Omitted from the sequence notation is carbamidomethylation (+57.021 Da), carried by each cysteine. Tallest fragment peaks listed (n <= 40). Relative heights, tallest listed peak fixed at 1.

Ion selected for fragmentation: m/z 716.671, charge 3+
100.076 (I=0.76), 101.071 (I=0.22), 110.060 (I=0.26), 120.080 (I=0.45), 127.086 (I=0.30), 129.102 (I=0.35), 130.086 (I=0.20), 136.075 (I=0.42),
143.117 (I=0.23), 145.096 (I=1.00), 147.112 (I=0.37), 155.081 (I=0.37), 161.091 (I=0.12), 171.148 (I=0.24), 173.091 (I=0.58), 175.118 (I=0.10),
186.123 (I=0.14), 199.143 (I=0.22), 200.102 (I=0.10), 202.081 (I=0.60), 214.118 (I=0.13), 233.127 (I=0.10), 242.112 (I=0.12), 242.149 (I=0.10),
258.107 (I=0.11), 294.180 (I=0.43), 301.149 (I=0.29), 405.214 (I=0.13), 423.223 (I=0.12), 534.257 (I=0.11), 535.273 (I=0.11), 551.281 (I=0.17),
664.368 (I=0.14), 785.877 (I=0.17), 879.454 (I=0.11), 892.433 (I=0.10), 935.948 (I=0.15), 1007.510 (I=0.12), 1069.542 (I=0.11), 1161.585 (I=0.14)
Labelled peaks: none
Ranking: no reliable match
Observed mass: 2146.991 Da

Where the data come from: For digestion, trypsin was used. Data were collected with HCD fragmentation on Q Exactive HF.